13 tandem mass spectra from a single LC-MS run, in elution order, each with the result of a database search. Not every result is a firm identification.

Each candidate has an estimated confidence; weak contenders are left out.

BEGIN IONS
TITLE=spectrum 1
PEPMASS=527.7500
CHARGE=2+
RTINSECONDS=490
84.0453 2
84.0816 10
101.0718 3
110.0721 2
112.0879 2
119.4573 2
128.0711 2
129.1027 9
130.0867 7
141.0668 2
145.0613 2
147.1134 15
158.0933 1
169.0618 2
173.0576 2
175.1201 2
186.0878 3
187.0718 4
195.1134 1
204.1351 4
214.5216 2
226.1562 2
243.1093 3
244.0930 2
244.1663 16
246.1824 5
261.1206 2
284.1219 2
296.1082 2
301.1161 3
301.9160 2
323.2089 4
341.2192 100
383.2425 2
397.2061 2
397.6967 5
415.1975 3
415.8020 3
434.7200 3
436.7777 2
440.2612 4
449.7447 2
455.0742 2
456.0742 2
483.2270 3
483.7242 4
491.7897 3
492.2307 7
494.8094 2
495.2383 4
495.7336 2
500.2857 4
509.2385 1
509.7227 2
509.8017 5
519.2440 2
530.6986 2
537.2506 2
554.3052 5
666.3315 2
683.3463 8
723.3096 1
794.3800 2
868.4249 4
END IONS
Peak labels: imm E-H2O (84.0453); imm K-NH3 (84.0816); imm Q (101.0718); imm H (110.0721); y1-H2O (129.1027); y1-NH3 (130.0867); y1 (147.1134); b2-H2O (169.0618); b2 (187.0718); b3 (244.0930); y2 (246.1824); internal N[+0.9840]GQ (301.1161); y3 (383.2425); y7-H2O 2+ (397.2061); y7-NH3 2+ (397.6967); y8 2+ (434.7200); y4 (440.2612); y9-H2O 2+ (483.2270); y9-NH3 2+ (483.7242); y9 2+ (492.2307); parent-NH3 2+ (519.2440); y5 (554.3052); y6-NH3 (666.3315); y6 (683.3463); y7-NH3 (794.3800); y8 (868.4249)
Best match: AN[+0.9840]GQENGHVK - firm
PTMs: deamidation on N2; Bond coverage: 9 of 9; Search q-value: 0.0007; Neutral mass: 1053.485 Da; Order not shown by the fragments: none

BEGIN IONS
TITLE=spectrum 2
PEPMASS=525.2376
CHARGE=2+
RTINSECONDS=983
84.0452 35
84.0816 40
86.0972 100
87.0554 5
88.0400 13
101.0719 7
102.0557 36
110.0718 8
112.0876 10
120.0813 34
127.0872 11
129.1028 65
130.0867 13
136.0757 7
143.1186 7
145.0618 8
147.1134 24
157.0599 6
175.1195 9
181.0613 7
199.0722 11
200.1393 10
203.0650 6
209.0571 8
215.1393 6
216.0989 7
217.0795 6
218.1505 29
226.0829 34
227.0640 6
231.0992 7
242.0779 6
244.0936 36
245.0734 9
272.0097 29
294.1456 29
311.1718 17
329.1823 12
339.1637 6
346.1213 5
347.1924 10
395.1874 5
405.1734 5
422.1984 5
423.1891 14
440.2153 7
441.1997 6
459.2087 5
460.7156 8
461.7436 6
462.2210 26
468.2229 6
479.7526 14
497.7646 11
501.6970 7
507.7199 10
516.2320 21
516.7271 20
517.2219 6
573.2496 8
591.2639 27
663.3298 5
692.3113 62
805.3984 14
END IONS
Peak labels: imm E-H2O (84.0452); imm K-NH3 (84.0816); imm L/I (86.0972); imm N (87.0554); imm D (88.0400); a1 (102.0557); y1-H2O (129.1028); y1-NH3 (130.0867); y1 (147.1134); y2-H2O (200.1393); internal IT (215.1393); a2 (216.0989); y2 (218.1505); b2-H2O (226.0829); b2-NH3 (227.0640); internal TE (231.0992); b2 (244.0936); a3 (329.1823); b3-H2O (339.1637); y3 (347.1924); b4-H2O (440.2153); b4-NH3 (441.1997); internal ITED (459.2087); y4 (462.2210); parent-NH3 2+ (516.2320); y5-H2O (573.2496); y5 (591.2639); y6 (692.3113); y7 (805.3984)
Best match: ENITEDEAK isolated at M+1 - fair / EN[+0.9840]ITEDEAK - speculative
The 1 Da shift has two readings: isotope or deamidation.
Protein match: BRO1 domain-containing protein BROX (BROX, Q5VW32); Neutral mass: 1048.461 Da (M+1 peak)

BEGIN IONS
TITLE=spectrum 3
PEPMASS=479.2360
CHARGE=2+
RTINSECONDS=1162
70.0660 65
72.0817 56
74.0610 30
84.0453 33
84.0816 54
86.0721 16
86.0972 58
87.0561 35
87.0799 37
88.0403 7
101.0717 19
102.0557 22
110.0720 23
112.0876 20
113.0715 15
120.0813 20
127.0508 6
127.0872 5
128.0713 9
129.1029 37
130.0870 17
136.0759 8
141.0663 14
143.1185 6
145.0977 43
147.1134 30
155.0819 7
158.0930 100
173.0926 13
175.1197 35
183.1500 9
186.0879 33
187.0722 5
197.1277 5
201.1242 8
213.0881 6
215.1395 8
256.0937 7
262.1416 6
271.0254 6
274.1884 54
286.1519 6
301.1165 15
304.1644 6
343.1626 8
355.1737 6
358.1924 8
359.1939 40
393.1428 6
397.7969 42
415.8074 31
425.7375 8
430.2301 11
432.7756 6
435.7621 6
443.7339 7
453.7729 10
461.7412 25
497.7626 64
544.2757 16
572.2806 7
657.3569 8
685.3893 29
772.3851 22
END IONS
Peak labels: imm P (70.0660); imm K-NH3 (84.0816); imm L/I (86.0972); a1 (87.0561); imm D (88.0403); y1-H2O (129.1029); y1-NH3 (130.0870); y1 (147.1134); a2 (158.0930); b2 (186.0879); y2 (262.1416); b3 (301.1165); internal DIN (343.1626); y3 (359.1939); y4 (430.2301); y5 (544.2757); y6 (657.3569); y7 (772.3851)
Best match: [+57.0215]-GADINAPDK - fair
Neutral mass: 956.457 Da

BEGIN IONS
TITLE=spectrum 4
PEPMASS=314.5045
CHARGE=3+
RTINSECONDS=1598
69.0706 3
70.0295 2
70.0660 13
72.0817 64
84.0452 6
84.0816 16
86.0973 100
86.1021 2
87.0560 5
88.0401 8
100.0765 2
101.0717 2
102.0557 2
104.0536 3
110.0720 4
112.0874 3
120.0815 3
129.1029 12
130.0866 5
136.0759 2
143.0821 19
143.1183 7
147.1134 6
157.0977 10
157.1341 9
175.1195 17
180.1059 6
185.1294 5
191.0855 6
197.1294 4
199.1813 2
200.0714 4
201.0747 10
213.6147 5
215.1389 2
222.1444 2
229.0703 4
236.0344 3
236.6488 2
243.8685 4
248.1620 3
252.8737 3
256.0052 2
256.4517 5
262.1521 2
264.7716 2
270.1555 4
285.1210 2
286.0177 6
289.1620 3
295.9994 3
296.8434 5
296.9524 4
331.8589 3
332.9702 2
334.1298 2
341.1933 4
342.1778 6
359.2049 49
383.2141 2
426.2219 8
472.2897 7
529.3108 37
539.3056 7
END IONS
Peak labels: none
Best match: not identified
Neutral mass: 940.492 Da

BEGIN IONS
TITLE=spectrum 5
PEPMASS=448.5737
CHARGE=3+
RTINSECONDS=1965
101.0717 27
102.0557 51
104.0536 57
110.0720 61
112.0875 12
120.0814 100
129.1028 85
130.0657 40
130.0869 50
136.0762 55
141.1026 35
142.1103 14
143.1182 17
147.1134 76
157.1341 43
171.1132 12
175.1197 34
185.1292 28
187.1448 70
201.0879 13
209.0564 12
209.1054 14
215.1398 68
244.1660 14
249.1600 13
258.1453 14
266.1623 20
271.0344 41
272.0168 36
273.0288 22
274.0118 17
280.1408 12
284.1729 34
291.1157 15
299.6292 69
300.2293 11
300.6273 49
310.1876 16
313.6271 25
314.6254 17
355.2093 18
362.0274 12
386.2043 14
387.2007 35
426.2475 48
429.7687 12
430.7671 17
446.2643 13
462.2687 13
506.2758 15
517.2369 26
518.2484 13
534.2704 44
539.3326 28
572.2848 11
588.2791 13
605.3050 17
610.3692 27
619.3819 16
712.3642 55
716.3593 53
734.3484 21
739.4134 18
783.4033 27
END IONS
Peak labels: imm E (102.0557); imm H (110.0720); imm F (120.0814); y1-H2O (129.1028); y1-NH3 (130.0869); y1 (147.1134); y2-H2O (266.1623); internal AAH (280.1408); y2 (284.1729); y3 (355.2093); b3 (387.2007); y4 (426.2475); a4 (506.2758); b4 (534.2704); y5 (539.3326); b5-NH3 (588.2791); b5 (605.3050); y6 (610.3692); b6 (734.3484); y7 (739.4134)
Best match: [+57.0215]-KSNFAEALAAHK - tentative / K[+57.0215]SNFAEALAAHK - speculative
Positional isomers that this scan does not fully resolve.
Neutral mass: 1342.699 Da

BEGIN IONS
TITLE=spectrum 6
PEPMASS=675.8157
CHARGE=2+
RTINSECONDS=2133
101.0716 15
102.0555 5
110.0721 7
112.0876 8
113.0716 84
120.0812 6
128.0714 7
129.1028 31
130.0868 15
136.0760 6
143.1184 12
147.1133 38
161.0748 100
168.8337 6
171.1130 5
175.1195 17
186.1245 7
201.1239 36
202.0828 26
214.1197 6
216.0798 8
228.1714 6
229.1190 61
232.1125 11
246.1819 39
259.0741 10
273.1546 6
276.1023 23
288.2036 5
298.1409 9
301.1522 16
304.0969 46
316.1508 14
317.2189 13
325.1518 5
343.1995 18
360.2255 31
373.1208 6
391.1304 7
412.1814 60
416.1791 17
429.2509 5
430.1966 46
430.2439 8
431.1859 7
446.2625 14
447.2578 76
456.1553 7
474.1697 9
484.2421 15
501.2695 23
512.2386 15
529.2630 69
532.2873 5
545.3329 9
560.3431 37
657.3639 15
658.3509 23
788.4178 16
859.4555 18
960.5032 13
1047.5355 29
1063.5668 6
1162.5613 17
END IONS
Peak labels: imm E (102.0555); y1-H2O (129.1028); y1-NH3 (130.0868); y1 (147.1133); a1 (161.0748); y2-H2O (228.1714); y2 (246.1819); a2 (276.1023); b2 (304.0969); y3 (317.2189); b3-H2O (373.1208); b3 (391.1304); internal TANE (416.1791); y4 (446.2625); b4-H2O (474.1697); y5 (545.3329); y7 (788.4178); y8 (859.4555); y9 (960.5032); y10 (1047.5355); y11 (1162.5613)
Best match: [+57.0215]-MDSTANEVEAVK - good
PTMs: carbamidomethylation on the N-terminus; Bond coverage: 10 of 11; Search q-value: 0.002; Protein match: Protein disulfide-isomerase (P4HB, P07237); Neutral mass: 1349.617 Da; Order not shown by the fragments: N6-E7

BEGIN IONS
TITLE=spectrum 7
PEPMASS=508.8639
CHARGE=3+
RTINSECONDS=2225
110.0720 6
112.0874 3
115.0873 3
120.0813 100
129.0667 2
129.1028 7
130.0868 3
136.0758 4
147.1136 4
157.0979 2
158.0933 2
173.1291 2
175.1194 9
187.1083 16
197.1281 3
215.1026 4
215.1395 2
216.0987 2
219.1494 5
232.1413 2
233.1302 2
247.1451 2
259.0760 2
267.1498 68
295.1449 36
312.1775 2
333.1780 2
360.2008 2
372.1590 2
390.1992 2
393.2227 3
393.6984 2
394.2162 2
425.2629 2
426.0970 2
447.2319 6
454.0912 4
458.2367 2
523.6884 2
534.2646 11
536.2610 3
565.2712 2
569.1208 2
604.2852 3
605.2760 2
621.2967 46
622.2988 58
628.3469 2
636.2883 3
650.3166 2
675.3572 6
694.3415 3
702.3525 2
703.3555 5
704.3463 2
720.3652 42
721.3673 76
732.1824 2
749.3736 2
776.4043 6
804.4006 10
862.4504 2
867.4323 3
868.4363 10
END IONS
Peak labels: imm R-NH3 (112.0874); y1-H2O (129.1028); y1-NH3 (130.0868); imm Y (136.0758); y1 (147.1136); y3 (333.1780); a3 (426.0970); b3 (454.0912); y9 2+ (536.2610); b4 (569.1208); y6 (694.3415); b5 (732.1824)
Best match: DREDYVPYTGEK and an iron(III) ion in place of three protons (+52.911 Da), position not fixed by the fragments - tentative
Neutral mass: 1523.570 Da

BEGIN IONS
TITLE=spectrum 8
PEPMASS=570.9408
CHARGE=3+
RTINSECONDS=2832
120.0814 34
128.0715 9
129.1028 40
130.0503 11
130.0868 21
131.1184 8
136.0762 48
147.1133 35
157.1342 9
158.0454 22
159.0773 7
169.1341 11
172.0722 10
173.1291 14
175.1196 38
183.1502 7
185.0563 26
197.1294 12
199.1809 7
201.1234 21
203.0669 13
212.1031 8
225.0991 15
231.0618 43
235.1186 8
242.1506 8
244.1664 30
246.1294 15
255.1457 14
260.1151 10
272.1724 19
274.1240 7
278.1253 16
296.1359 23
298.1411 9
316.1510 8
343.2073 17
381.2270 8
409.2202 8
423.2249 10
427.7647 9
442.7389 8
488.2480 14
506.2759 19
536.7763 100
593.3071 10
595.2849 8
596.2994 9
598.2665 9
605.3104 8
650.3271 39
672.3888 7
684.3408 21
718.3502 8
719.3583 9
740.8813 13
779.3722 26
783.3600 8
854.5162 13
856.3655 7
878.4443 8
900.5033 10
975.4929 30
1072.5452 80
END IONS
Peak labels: imm Y (136.0762); internal AS (159.0773); internal PV-CO (169.1341); y1 (175.1196); internal PV (197.1294); a2 (203.0669); internal SH (225.0991); b2 (231.0618); internal HP (235.1186); y2-NH3 (255.1457); y2 (272.1724); internal ASH-H2O (278.1253); internal ASH (296.1359); a3 (316.1510); y3 (343.2073); internal IASH (409.2202); internal PPVE (423.2249); y9 2+ (488.2480); y4 (506.2759); y10 2+ (536.7763); y5 (593.3071); y11-H2O 2+ (596.2994); y11 2+ (605.3104); y6 (650.3271); y13 2+ (684.3408); y14 2+ (740.8813); y7 (779.3722); y8 (878.4443); y9 (975.4929); y10 (1072.5452)
Best match: N[+0.9840]DIASHPPVEGSYAPR - good
PTMs: deamidation on N1; Bond coverage: 13 of 15; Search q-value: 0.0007; Protein match: Staphylococcal nuclease domain-containing protein 1 (SND1, Q7KZF4); Neutral mass: 1709.801 Da; Order not shown by the fragments: N1-D2, A4-S5

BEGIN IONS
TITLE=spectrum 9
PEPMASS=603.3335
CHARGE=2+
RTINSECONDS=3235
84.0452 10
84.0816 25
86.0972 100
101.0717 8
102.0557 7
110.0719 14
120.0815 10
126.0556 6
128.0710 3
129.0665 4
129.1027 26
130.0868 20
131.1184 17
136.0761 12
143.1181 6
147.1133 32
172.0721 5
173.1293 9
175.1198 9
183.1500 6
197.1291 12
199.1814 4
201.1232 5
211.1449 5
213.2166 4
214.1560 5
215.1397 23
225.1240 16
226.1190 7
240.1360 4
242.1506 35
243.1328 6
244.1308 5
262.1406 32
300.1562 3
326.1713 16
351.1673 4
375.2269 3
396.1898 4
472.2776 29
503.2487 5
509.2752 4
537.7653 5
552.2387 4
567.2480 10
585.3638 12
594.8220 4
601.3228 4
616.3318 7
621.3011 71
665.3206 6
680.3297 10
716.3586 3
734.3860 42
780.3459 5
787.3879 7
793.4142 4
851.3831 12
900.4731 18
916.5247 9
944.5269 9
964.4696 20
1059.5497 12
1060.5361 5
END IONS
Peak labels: imm K-NH3 (84.0816); imm L/I (86.0972); y1-H2O (129.1027); y1-NH3 (130.0868); imm Y (136.0761); y1 (147.1133); internal IP-CO (183.1500); internal IP (211.1449); y2-H2O (244.1308); y2 (262.1406); internal DIP (326.1713); y3 (375.2269); y4 (472.2776); y5 (585.3638); parent-NH3 2+ (594.8220); b5 (621.3011); b6 (734.3860); a8 (916.5247); b8 (944.5269); b9 (1059.5497)
Best match: RYSVDIPLDK - good
PTMs: none; Bond coverage: 5 of 9; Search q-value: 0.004; Protein match: Large ribosomal subunit protein eL27 (RPL27, P61353); Neutral mass: 1204.652 Da; Order not shown by the fragments: R1-D5

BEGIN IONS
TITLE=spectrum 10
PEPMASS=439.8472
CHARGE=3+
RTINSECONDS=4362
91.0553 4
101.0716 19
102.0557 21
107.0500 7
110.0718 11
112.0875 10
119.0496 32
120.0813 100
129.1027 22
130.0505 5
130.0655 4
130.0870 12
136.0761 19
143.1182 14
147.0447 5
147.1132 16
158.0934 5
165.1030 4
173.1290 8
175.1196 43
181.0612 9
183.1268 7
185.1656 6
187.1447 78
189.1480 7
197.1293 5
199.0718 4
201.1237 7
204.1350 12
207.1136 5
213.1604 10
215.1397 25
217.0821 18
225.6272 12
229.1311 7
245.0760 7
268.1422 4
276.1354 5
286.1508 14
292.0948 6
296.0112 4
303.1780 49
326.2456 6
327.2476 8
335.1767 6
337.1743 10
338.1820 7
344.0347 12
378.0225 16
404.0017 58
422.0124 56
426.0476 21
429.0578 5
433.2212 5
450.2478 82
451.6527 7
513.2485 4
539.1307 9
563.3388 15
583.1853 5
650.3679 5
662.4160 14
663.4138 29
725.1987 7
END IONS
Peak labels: imm Q (101.0716); imm E (102.0557); imm R-NH3 (112.0875); imm F (120.0813); y1-NH3 (158.0934); y1 (175.1196); y3 2+ (225.6272); y2-NH3 (286.1508); y2 (303.1780); b3 (426.0476); y3-NH3 (433.2212); y3 (450.2478); b4 (539.1307); y5 (650.3679)
Best match: DEQLESLFQR, carrying an iron(III) ion in place of three protons (+52.911 Da) at an undetermined site - good
Protein match: Eukaryotic translation initiation factor 2 subunit 1 (EIF2S1, P05198); Neutral mass: 1316.520 Da

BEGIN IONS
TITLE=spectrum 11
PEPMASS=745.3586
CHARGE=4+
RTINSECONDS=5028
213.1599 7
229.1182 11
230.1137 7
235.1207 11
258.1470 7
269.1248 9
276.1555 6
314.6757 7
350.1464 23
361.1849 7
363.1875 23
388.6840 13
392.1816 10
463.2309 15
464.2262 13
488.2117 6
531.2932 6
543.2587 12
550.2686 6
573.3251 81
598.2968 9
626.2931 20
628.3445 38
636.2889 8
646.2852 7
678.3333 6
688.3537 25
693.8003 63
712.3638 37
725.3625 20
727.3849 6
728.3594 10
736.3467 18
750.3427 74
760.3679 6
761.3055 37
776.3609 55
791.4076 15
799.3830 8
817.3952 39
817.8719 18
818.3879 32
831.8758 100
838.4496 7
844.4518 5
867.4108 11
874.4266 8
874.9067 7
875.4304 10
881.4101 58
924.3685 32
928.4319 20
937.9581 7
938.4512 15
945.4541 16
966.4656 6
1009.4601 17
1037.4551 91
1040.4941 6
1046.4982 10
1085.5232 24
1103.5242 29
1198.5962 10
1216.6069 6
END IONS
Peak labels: internal VI (213.1599); internal DI (229.1182); internal TQ (230.1137); internal PH (235.1207); y2-H2O (258.1470); y2 (276.1555); internal PHD (350.1464); y3 (363.1875); internal DYI (392.1816); internal IPHD (463.2309); y8-H2O 2+ (464.2262); b4 (488.2117); y10-H2O 2+ (543.2587); y5 (573.3251); internal PHDIY (626.2931); b11 2+ (636.2889); b6 (646.2852); b18 3+ (678.3333); y6 (688.3537); b12 2+ (693.8003); internal PHDIYV (725.3625); b13 2+ (750.3427); b7 (761.3055); y7-H2O (799.3830); y7 (817.3952); b14 2+ (831.8758); b15 2+ (881.4101); b8 (924.3685); y8-NH3 (928.4319); b16 2+ (937.9581); y8 (945.4541); b17 2+ (966.4656); a9 (1009.4601); b9 (1037.4551); y9 (1046.4982); y10-H2O (1085.5232); y10 (1103.5242); y11-H2O (1198.5962); y11 (1216.6069)
Best match: TRDDSADYIPHDIYVIGTQEDPLSEK isolated at M+1 - firm
PTMs: none; Bond coverage: 18 of 25; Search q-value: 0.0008; Protein match: Phosphatidylinositol 3,4,5-trisphosphate 5-phosphatase 1 (INPP5D, Q92835); Neutral mass: 2977.405 Da (M+1 peak); Order not shown by the fragments: T1-D4, S5-A6, P10-H11, P22-L23, E25-K26

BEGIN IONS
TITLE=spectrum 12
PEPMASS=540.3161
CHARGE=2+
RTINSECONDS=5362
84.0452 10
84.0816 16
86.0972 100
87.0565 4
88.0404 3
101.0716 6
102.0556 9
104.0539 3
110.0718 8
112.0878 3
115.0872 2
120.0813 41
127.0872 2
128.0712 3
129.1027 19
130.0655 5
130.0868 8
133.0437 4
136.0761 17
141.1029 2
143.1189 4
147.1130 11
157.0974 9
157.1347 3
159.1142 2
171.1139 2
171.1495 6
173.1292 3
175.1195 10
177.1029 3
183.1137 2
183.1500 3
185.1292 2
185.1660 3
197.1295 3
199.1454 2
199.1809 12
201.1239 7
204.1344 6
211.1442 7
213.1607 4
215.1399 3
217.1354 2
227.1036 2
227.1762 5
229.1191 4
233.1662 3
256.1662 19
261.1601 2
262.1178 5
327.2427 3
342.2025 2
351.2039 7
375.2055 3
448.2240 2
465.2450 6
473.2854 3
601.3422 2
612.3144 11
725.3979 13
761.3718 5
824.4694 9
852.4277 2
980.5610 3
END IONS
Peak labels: imm K-NH3 (84.0816); imm L/I (86.0972); imm N (87.0565); imm F (120.0813); a2 (129.1027); y1-NH3 (130.0868); y1 (147.1130); b2 (157.0974); internal VV-CO (171.1495); internal VL-CO (185.1660); internal VV (199.1454); y2 (204.1344); internal VL (213.1607); internal LF-CO (233.1662); b3 (256.1662); internal LF (261.1601); internal FN (262.1178); y3 (351.2039); internal LFN (375.2055); y4-NH3 (448.2240); y4 (465.2450); y5 (612.3144); y6 (725.3979); y7 (824.4694); y9 (980.5610)
Best match: VGVVLFNFGK - firm
PTMs: none; Bond coverage: 9 of 9; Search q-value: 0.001; Protein match: Deoxyuridine 5'-triphosphate nucleotidohydrolase, mitochondrial (DUT, P33316); Neutral mass: 1078.618 Da; Order not shown by the fragments: none

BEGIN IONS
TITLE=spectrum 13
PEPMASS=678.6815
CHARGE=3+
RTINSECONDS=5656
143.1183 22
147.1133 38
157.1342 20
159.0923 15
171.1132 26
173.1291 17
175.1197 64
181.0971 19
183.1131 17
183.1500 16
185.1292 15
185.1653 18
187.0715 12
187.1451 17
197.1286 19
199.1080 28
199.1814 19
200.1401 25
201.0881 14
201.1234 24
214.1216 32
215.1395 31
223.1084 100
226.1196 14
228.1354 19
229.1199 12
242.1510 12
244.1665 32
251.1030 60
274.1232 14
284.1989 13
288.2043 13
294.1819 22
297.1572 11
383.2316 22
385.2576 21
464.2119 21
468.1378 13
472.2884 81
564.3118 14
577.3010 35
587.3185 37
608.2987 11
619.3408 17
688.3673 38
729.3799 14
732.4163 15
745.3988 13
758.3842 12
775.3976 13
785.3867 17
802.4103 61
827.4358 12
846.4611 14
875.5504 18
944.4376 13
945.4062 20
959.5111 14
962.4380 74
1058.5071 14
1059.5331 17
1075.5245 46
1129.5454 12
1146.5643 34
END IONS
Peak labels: internal IA-CO (157.1342); internal PT-CO (171.1132); y1 (175.1197); internal PT-H2O (181.0971); internal IA (185.1292); internal TI-CO (187.1451); internal TI-H2O (197.1286); internal PT (199.1080); internal VN (214.1216); internal TI (215.1395); a2 (223.1084); y4-NH3 2+ (228.1354); b2 (251.1030); internal LC[+57.0215] (274.1232); y2 (288.2043); internal PTIA (383.2316); y3 (385.2576); b4 (464.2119); y4 (472.2884); b5 (577.3010); y5 (587.3185); y6 (688.3673); y13 2+ (729.3799); b7-NH3 (758.3842); b7 (775.3976); y7-NH3 (785.3867); y7 (802.4103); y8-H2O (944.4376); y8-NH3 (945.4062); b9 (959.5111); y8 (962.4380); y9-NH3 (1058.5071); y9 (1075.5245); y10-NH3 (1129.5454); y10 (1146.5643)
Best match: SYVNLPTIALC[+57.0215]NTDSPLR - firm
PTMs: carbamidomethylation on C11; Bond coverage: 14 of 17; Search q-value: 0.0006; Neutral mass: 2033.023 Da; Order not shown by the fragments: S1-Y2, V3-N4, P6-T7

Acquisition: Sample origin: Homo sapiens. Sample conditions: time: 7 h; method: label-free. The sample was digested using trypsin. Fragmentation technique: HCD.